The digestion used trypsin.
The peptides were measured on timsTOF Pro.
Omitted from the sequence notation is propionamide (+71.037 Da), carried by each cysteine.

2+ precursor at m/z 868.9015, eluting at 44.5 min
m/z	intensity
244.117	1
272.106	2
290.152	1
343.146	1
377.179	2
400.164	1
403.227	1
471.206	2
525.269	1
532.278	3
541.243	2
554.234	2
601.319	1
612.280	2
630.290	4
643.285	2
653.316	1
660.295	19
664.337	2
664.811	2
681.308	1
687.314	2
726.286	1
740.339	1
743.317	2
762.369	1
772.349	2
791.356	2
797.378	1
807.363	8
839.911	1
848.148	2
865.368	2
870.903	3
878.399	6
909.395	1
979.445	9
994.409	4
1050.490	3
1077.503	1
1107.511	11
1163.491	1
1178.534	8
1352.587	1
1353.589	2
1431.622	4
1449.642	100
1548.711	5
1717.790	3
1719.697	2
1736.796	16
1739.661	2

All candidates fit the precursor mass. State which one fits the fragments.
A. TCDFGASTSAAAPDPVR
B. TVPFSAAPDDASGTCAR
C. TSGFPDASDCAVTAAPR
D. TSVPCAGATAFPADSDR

Pick D, TSVPCAGATAFPADSDR. Matched b and y fragment ions: 0 for A, 1 for B, 1 for C and 14 for D.

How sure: 0.99
Marked peaks: {"int(PC)": 272.11, "int(PCA)": 343.15, "y3": 377.18, "int(PCAG)": 400.16, "b5-H2O": 541.24, "b6-H2O": 612.28, "b6": 630.29, "y6": 660.30, "b7": 687.31, "b8-H2O": 740.34, "y7": 807.36, "y8": 878.40, "y9": 979.45, "y10": 1050.49, "b11": 1077.50, "y11": 1107.51, "y12": 1178.53, "y13": 1352.59, "y13 13C": 1353.59, "y14-H2O": 1431.62, "y14": 1449.64, "y15": 1548.71, "p": 1736.80}